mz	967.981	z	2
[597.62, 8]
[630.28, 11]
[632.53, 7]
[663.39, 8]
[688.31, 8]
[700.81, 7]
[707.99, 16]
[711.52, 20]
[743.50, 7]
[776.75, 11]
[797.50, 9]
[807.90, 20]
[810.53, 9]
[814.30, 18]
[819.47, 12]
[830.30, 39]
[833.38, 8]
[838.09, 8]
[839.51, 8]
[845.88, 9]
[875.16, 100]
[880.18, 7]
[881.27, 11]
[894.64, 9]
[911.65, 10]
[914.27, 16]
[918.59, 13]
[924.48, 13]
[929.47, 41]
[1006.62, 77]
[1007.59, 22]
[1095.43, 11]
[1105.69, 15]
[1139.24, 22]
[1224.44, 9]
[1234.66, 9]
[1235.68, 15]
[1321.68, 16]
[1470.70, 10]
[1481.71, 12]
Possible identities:
#1 VSPVAC[+57.0215]SEVPVVAFDSSGK (secure)
PTMs: carbamidomethylation on C6; Formula: C84H135N21O29S; Bond coverage: 9 of 18; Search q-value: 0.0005; From protein: Pre-mRNA-processing factor 19 (TCDM_08984, V5AR37); Position in protein: 106-124; Measured neutral mass: 1933.947 Da
Marked peaks: 711.52: y7, 810.53: y8, 830.30: b8, 875.16: y17 2+, 918.59: y18 2+, 929.47: b9, 1006.62: y10, 1007.59: y10 isotope, 1105.69: y11, 1234.66: y12, 1321.68: y13, 1481.71: y14

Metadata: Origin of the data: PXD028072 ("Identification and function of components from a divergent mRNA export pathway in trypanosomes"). The sample was sourced from Trypanosoma cruzi Dm28c. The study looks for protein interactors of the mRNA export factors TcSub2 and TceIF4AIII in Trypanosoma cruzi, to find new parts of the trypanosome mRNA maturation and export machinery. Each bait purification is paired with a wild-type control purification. Sample details: strain: Dm28c; treatment: pull-down bait TceIF4AIII. The digest was prepared with trypsin. Source instrument: LTQ Orbitrap XL ETD. The fragment scans are low resolution (about ±0.5 m/z).